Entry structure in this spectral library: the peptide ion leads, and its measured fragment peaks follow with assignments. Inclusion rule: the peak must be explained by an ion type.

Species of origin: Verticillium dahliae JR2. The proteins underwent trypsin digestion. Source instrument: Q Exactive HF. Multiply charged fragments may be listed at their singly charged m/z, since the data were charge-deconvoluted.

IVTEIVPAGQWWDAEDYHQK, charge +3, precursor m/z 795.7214
169.097;10[int PA] 183.113;3[int VT-H2O] 185.165;63[a2] 197.128;3[int VP] 201.123;3[int VT] 203.103;21[int TE-CO] 213.087;4[int TE-H2O] 213.160;37[b2] 226.118;11[int PAG] 231.097;82[int TE]
257.160;10[y2-H2O] 258.144;8[y2-NH3] 266.124;8[int HQ] 275.171;12[y2] 296.196;11[b3-H2O] 301.127;3[int YH] 312.154;11[int VTE-H2O] 314.206;7[b3] 330.165;9[int VTE] 344.181;60[int TEI]
354.177;34[int PAGQ] 372.165;3[int GQW] 412.230;22[y3] 415.254;9[a4] 425.239;16[b4-H2O] 443.250;33[b4] 528.340;3[a5] 538.323;3[b5-H2O] 540.253;14[int PAGQW] 545.200;3[int EDYH]
556.332;10[b5] 575.295;24[y4] 637.396;4[b6-H2O] 690.319;13[y5] 726.332;4[int PAGQWW] 819.360;12[y6] 890.401;33[y7] 915.406;7[y15++] 1005.423;41[y8] 1191.505;47[y9]
1377.582;31[y10] 1488.612;2[y11-NH3] 1562.649;8[y12] 1730.752;100[y14]
Confidence in the match: near certain

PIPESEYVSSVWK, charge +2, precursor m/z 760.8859
129.103;24[y1-H2O] 130.086;4[y1-NH3] 136.076;9[imm. Y] 147.113;17[y1] 159.091;13[imm. W] 183.150;84[a2] 211.144;21[b2] 314.136;15[int PES] 333.194;26[y2] 380.149;3[int SEY]
443.177;9[int PESE] 519.293;7[y4] 589.294;14[y5-NH3] 606.326;19[y5] 868.449;14[y7] 997.499;4[y8] 1084.532;54[y9] 1213.579;17[y10] 1310.627;100[y11]
Confidence in the match: near certain

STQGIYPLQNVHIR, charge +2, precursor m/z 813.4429
136.076;7[imm. Y] 161.092;2[a2] 171.076;5[b2-H2O] 175.119;5[y1] 186.088;5[int QG] 189.087;2[b2] 212.103;2[int TQ-H2O] 230.113;2[int TQ] 271.175;3[y2-NH3] 287.135;2[int TQG]
288.203;3[y2] 299.134;4[b3-H2O] 299.171;8[int QGI] 317.146;2[b3] 339.204;1[int PLQ] 356.157;5[b4-H2O] 374.167;24[b4] 425.263;6[y3] 459.255;10[a5] 469.243;3[b5-H2O]
487.251;5[b5] 524.329;2[y4] 552.311;2[int PLQNV] 632.299;1[b6-H2O] 638.371;6[y5] 766.430;6[y6] 879.522;4[y7] 959.540;5[y8-NH3] 976.569;100[y8] 1122.604;5[y9-NH3]
1139.632;72[y9] 1252.714;4[y10] 1309.739;20[y11]
Confidence in the match: near certain

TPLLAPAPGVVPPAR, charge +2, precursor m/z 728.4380
169.097;4[int AP] 171.113;5[a2] 175.119;5[y1] 181.096;1[b2-H2O] 183.149;8[int PL-CO] 199.107;7[b2] 199.181;2[int LL-CO] 211.144;9[int PL] 226.118;1[int APG] 227.174;2[int LL]
294.182;7[b3-H2O] 312.192;23[b3] 324.228;7[int PLL] 395.265;6[int PLLA] 396.740;2[y8++] 397.282;5[a4] 407.265;2[b4-H2O] 423.235;6[y4-NH3] 425.278;13[b4] 440.262;11[y4]
468.316;2[a5] 478.304;8[b5-H2O] 496.314;9[b5] 521.312;1[int PAPGVV] 539.332;2[y5] 792.476;15[y8] 863.508;2[y9] 960.564;100[y10] 1031.600;30[y11] 1144.683;11[y12]
1257.760;4[y13]
Confidence in the match: near certain

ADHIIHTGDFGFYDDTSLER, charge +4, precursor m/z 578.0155
159.078;6[a2] 171.078;4[int TS-H2O] 173.129;9[int SL-CO] 175.119;44[y1] 189.087;7[int TS] 201.124;8[int SL] 231.061;7[int DD] 251.151;7[int HI] 279.098;13[int YD] 287.135;11[y2-NH3]
304.161;22[y2] 306.120;10[b3-H2O] 324.130;40[b3] 394.125;6[int YDD] 409.220;8[a4] 417.246;44[y3] 437.215;20[b4] 504.279;100[y4] 550.301;13[b5] 582.775;30[b11++]
605.327;70[y5] 656.310;7[b12++] 687.357;11[b6] 720.352;53[y6] 817.369;27[y7-H2O] 835.380;64[y7] 960.456;38[b9] 980.433;6[y8-H2O] 998.443;7[y8] 1079.530;10[a10]
1107.516;10[b10] 1164.547;50[b11]
Confidence in the match: near certain